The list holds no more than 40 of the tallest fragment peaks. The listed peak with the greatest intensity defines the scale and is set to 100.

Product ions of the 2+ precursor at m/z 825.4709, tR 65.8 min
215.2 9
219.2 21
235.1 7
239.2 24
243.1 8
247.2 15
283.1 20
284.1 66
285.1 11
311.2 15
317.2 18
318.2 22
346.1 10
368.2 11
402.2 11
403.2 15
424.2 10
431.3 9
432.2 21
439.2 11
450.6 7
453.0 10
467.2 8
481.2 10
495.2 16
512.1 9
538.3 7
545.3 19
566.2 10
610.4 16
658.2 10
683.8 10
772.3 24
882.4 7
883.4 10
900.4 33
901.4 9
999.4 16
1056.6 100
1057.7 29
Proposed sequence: IAVFYGVQNLLDGLK, 99%
Modifications: none
Molecular formula: C78H124N18O21
Precursor mass error: +5.1 ppm
Explained intensity: 62%
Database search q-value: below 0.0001
Protein: Uncharacterized protein (zpaJ, S5DPU9)
Location: 153-167
Species: Bacillus subtilis
Labelled peaks: 243.1 y2-NH3, 284.1 b3, 317.2 y3, 403.2 a4, 431.3 b4, 432.2 y4, 450.6 y8(2+), 545.3 y5, 566.2 a5, 610.4 y11(2+), 658.2 y6, 683.8 y12(2+), 772.3 y7, 882.4 y8-H2O, 900.4 y8, 901.4 y8 M+1, 999.4 y9, 1056.6 y10, 1057.7 y10 M+1

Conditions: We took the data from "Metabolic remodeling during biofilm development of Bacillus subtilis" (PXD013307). Source species: Bacillus subtilis subsp. subtilis NCIB 3610 = ATCC 6051 = DSM 10. Recorded for this sample: strain: NCIB 3610; material: pellicle biofilm cells; time: 28 h. Cleaved with trypsin. Fragmented using HCD. Fragment tolerance: 0.5 m/z.